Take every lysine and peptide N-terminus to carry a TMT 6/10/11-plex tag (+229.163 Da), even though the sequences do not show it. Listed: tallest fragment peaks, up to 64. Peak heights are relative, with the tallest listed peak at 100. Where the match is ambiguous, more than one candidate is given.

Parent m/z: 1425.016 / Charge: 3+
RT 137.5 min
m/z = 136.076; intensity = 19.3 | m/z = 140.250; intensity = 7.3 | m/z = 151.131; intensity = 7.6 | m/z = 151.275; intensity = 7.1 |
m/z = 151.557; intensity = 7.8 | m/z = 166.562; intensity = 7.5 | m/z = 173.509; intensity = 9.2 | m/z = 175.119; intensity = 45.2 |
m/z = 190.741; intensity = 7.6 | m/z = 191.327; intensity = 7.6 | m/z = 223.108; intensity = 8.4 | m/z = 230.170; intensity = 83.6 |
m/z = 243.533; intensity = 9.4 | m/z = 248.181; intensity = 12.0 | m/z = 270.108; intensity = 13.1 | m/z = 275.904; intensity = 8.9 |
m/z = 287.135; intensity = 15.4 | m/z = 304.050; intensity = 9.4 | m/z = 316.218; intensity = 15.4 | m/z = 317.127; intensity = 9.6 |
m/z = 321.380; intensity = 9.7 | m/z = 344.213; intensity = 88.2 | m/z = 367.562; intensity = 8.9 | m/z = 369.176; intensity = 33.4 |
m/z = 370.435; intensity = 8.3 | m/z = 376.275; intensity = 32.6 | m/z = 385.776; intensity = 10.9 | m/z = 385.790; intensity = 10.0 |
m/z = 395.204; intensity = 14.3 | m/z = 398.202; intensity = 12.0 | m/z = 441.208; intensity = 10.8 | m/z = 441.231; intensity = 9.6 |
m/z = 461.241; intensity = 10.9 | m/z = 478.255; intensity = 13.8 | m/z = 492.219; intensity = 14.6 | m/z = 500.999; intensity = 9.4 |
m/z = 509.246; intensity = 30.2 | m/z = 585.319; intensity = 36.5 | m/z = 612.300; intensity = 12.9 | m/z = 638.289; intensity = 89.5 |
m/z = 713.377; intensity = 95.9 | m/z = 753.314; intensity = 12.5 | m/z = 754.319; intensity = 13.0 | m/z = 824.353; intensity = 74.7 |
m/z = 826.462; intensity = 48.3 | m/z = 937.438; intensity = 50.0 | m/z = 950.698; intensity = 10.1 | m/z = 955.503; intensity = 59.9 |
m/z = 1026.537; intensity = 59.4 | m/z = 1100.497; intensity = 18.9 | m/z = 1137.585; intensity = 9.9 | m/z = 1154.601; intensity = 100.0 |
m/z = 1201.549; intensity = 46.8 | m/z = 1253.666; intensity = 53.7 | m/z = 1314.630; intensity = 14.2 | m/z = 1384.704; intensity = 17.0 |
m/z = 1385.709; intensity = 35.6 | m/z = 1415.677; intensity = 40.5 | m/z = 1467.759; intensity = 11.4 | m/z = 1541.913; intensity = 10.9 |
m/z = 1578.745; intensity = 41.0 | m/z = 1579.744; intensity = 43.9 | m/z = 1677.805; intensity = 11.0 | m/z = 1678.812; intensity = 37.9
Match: NPGSQIEAQVMQGSYSYTGPDGVVYTITYIADENGYR
Reliability: 0.99
Alternative assignments: none close
Monoisotopic mass: 4272.0160 Da
Intensity explained: 76%
Measured neutral mass: 4272.026 Da
Peak labels:
175.119  y1+
395.204  y3+
509.246  y4+
638.289  y5+
753.314  y6+
824.353  y7+
937.438  y8+
1100.497  y9+
1201.549  y10+
1314.630  y11+
1415.677  y12+
1578.745  y13+
1677.805  y14+
344.213  b1+
585.319  b4+
713.377  b5+
826.462  b6+
955.503  b7+
1026.537  b8+
1154.601  b9+
1253.666  b10+
1384.704  b11+
492.219  y4-NH3+
316.218  a1+
270.108  int. GPD
317.127  int. MQG
369.176  int. PDGV
612.300  int. PGSQIE
136.076  immonium Y
230.170  tag ion
1579.744  y13+ isotope

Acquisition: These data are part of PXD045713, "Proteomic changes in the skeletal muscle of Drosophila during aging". The sample is from Drosophila melanogaster. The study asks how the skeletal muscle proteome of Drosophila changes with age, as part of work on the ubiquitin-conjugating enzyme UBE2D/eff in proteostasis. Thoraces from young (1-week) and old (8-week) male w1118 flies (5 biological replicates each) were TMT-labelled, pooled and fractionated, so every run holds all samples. For digestion, trypsin was used. The instrument in this experiment was Orbitrap Fusion; ions were fragmented by HCD.